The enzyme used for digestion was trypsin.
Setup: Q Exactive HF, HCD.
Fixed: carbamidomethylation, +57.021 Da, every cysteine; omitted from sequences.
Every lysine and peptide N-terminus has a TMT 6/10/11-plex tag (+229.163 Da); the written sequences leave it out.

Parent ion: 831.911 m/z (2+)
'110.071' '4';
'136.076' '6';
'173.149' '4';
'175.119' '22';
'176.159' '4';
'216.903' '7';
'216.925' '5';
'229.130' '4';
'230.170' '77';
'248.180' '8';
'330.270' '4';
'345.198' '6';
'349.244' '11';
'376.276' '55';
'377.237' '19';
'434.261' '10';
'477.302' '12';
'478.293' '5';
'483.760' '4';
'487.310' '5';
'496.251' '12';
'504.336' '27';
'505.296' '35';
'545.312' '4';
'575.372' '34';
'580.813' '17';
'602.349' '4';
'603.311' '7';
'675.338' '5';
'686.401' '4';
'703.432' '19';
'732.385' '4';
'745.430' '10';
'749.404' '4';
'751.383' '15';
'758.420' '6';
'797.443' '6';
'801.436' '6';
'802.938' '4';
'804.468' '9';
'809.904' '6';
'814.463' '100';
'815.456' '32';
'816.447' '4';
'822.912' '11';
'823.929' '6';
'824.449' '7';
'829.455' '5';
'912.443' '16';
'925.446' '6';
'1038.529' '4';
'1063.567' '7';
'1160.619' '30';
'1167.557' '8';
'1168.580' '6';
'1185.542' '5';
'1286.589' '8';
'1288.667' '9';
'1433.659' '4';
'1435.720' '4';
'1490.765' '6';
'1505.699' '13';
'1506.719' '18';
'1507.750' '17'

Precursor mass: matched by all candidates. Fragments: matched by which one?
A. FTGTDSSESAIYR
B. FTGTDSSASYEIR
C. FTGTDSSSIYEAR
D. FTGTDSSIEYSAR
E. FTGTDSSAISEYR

D, which is FTGTDSSIEYSAR. Matched b and y ions per candidate: 8 for A, 8 for B, 8 for C, 10 for D and 8 for E.

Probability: 0.99
Peak identities: {"Imm-Y": 136.076, "y1": 175.119, "y2-NH3": 229.130, "whole tag": 230.170, "a1": 349.244, "b1": 377.237, "b2": 478.293, "y4": 496.251, "b5": 751.383, "precursor-H2O++": 822.912, "y8": 912.443, "b7": 925.446, "b8": 1038.529, "y11": 1185.542, "y12": 1286.589}